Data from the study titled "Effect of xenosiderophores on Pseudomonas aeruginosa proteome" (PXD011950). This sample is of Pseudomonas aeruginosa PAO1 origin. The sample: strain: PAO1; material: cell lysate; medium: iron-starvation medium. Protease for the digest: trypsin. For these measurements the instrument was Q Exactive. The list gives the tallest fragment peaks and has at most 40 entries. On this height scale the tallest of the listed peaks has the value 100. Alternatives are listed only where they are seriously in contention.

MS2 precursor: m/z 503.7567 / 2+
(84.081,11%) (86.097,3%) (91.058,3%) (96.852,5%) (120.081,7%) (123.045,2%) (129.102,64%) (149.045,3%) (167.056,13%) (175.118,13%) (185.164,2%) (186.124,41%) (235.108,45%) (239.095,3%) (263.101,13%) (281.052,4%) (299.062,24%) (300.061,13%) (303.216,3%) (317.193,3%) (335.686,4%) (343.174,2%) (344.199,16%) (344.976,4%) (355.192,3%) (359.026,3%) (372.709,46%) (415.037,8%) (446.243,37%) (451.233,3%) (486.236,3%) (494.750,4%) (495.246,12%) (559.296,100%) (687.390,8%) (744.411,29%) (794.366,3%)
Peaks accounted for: 84.081 imm. K-NH3; 120.081 imm. F; 175.118 y1; 186.124 internal GK; 235.108 a2; 263.101 b2; 317.193 y3; 335.686 y7-NH3²⁺; 344.199 y7²⁺; 372.709 y8²⁺; 446.243 y9²⁺; 494.750 prec-H2O²⁺; 495.246 prec-NH3²⁺; 559.296 y6; 687.390 y7; 744.411 y8
Possible sequences:
#1 DFGKGGQAAR - near certain, 99%
Theoretical neutral mass: 1005.4992 Da
Intensity explained: 69%
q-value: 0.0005
From protein: Succinate dehydrogenase flavoprotein subunit (sdhA, Q9I3D5)
Residues: 127-136
Taxon: Pseudomonas aeruginosa
Measured neutral mass: 1005.499 Da
Order not shown by the fragments: G5-Q7